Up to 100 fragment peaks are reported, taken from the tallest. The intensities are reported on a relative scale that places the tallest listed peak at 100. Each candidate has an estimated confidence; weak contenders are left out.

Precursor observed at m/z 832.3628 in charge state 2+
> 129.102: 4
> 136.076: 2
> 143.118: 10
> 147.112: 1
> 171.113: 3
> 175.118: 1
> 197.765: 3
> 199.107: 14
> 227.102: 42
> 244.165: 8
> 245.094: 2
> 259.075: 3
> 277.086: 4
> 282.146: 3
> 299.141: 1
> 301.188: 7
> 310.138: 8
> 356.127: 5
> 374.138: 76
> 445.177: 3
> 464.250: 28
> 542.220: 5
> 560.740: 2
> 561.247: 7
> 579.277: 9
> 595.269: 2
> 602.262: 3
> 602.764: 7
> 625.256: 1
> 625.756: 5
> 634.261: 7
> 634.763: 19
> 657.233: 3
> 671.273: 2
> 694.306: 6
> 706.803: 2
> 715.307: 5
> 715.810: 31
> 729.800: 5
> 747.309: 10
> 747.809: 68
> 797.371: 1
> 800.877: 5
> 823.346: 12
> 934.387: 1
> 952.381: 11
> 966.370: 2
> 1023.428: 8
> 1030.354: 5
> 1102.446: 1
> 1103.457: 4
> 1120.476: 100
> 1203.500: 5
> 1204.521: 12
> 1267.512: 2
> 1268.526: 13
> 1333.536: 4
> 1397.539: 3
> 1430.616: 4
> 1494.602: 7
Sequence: AVPEM[Oxidation]PAEEDDYGPK
Match confidence: almost certain, 99%
Theoretical neutral mass: 1662.7083 Da | Mass error: +1.6 ppm | Share of listed intensity explained: 53% | Source protein: Metallo-beta-lactamase domain-containing protein (SMACR_12092, A0A8S9A3D8) | Position in protein: 358-372 | Taxon: Sordaria macrospora
Marked peaks:
129.102	y1-H2O
136.076	imm(Y)
143.118	a2
147.112	y1
171.113	b2
244.165	y2
301.188	y3
356.127	internal PEM[Oxidation]-H2O
374.138	internal PEM[Oxidation]
445.177	internal EM[Oxidation]PA
464.250	y4
560.740	y10++
579.277	y5
602.262	y11-CH4SO++
625.256	y11-H2O++
634.261	y11++
657.233	internal PAEEDD
671.273	internal PEM[Oxidation]PAE
694.306	y6
715.307	y13-CH4SO++
747.309	y13++
823.346	y7
934.387	y8-H2O
952.381	y8
1023.428	y9
1103.457	y10-NH3
1120.476	y10
1267.512	y11

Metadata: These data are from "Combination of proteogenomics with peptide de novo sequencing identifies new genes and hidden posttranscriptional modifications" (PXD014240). Material from Sordaria macrospora was analysed. Mycelium ground in liquid nitrogen, buffer extraction, ethanol precipitation, trypsin or GluC digestion; fractionated peptides on Ultimate 3000 nanoLC with Q Exactive HF, or unfractionated on Orbitrap Fusion Lumos for label-free quantification and PRM; PEAKS searches. Sample details: strain: R19027 (wild type); genotype: wild type; genome: PRJNA391581; material: mycelium; time: 7 days; medium: BMM liquid medium; method: trypsin digestion, pH 8. Digestion protease: trypsin.